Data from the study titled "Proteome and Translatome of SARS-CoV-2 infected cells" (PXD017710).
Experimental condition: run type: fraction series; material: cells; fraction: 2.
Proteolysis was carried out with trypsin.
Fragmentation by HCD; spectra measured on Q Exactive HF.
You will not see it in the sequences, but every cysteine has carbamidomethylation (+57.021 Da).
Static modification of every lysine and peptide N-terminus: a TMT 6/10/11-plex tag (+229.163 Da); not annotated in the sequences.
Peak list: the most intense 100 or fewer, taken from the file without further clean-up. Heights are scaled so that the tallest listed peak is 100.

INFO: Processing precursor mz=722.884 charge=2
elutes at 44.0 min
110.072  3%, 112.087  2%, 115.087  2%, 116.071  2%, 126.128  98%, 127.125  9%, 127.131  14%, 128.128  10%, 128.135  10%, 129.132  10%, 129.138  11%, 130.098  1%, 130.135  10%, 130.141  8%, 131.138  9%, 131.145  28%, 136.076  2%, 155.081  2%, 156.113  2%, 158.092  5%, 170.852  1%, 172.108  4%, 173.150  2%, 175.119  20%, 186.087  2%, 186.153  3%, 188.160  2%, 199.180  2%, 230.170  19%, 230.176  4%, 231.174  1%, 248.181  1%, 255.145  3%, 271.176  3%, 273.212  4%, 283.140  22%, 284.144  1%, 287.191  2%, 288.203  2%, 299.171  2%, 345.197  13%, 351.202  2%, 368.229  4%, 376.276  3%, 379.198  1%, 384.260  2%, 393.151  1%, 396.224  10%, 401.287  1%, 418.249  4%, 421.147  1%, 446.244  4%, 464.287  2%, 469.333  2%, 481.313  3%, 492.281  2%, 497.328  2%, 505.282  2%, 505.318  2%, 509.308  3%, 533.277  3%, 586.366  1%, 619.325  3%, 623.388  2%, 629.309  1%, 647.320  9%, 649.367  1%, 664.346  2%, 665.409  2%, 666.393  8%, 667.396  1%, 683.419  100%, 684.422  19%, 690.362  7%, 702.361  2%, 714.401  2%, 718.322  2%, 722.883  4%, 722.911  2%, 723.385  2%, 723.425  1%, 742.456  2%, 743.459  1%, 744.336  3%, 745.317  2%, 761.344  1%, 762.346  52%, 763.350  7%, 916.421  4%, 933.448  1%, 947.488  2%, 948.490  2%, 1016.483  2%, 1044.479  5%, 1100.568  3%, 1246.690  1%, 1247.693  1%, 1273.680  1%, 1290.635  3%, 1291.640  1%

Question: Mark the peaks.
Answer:
175.119,y1 +R
288.203,y2 +L
401.287,y3 +L
586.366,y5 +GQ
683.419,y6 +P
1100.568,y10
345.197,b1 +D
446.244,b2 +T
533.277,b3 +S
647.320,b4 +N
762.346,b5 +D
916.421,b7 +PG
1044.479,b8 +Q
158.092,y1-NH3
271.176,y2-NH3
384.260,y3-NH3
666.393,y6-NH3
629.309,b4-H2O
744.336,b5-H2O
745.317,b5-NH3
418.249,a2
505.282,a3
619.325,a4
1016.483,a8
722.883,parent(2+)
155.081,int(PG)
186.087,int(GQ)
283.140,int(PGQ)
299.171,int(GQL)
396.224,int(PGQL)
509.308,int(PGQLL)
112.087,immonium R-NH3
230.170,cleaved tag
126.128,reporter ion
127.125,reporter ion
127.131,reporter ion
128.128,reporter ion
128.135,reporter ion
129.132,reporter ion
129.138,reporter ion
130.135,reporter ion
130.141,reporter ion
131.138,reporter ion
131.145,reporter ion
231.174,cleaved tag 13C
284.144,int(PGQ) 13C
667.396,y6-NH3 13C
684.422,y6 13C
723.385,parent(2+) 13C
763.350,b5 13C

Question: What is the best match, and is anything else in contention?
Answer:
1) DTSNDPGQLLR: near certain

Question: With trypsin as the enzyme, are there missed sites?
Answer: None were missed.

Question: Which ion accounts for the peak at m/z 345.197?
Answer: m/z 345.197 is identified as b1, representing the first residue (D), charge 1+.